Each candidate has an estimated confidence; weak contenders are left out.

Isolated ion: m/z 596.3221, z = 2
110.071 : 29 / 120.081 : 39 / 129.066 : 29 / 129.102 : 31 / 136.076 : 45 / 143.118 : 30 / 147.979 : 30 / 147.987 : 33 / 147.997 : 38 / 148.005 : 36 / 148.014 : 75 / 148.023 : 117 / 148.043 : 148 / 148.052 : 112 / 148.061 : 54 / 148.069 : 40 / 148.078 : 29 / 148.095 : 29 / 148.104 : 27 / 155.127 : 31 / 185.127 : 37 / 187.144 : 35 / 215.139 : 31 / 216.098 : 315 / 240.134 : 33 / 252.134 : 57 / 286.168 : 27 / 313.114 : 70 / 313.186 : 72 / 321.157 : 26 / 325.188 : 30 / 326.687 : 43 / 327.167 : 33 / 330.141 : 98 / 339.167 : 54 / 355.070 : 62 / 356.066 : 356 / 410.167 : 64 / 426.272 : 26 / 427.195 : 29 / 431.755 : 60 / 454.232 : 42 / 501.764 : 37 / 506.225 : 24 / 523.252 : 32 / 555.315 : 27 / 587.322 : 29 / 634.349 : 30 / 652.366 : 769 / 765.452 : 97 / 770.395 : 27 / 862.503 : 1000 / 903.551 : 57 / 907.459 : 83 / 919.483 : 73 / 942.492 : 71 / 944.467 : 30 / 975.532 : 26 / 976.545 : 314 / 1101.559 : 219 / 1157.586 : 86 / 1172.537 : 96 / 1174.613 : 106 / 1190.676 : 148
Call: TNNPLPLEQR[Label:13C(6)15N(4)], probability 0.99
Mods: a heavy SILAC label on R10
Formula: C44[13C]6H84N12[15N]4O17
Monoisotopic mass: 1190.6283 Da
Mass error: +1.1 ppm
Intensity explained: 52%
From protein: Exportin-7 (XPO7, Q9UIA9)
Location: 74-83
Measured neutral mass: 1190.630 Da
Residues the ladder does not order: T1-N2, L7-E8
What each peak is:
m/z 185.127: y1
m/z 216.098: b2
m/z 313.114: b3-NH3
m/z 313.186: y2
m/z 325.188: NPL internal
m/z 326.687: y5++
m/z 330.141: b3
m/z 410.167: b4-NH3
m/z 427.195: b4
m/z 431.755: y7++
m/z 523.252: b5-NH3
m/z 555.315: y4
m/z 587.322: precursor-H2O++
m/z 634.349: y5-H2O
m/z 652.366: y5
m/z 765.452: y6
m/z 862.503: y7
m/z 976.545: y8

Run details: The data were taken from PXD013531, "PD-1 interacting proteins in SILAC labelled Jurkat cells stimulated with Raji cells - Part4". The material is from Homo sapiens. The study identifies proteins that interact with PD-1 in Jurkat T cells expressing Twin-Strep-tagged PD-1 after contact with SILAC heavy-labelled Raji B cells, expressing or lacking PD-L1, that present the superantigen SEE. Cells were analysed before stimulation and after 2 min of stimulation, in three independent replicates. Conditions of this sample: strain: Jurkat T cells with heavy-labelled Raji B cells; material: PD-1-OST affinity-purified complexes from cell lysate; extract: Strep-Tactin affinity purification. Digest: trypsin. The instrument used was Orbitrap Fusion Lumos. Processing: isotope clusters collapsed and converted to charge 1; other peaks left as measured.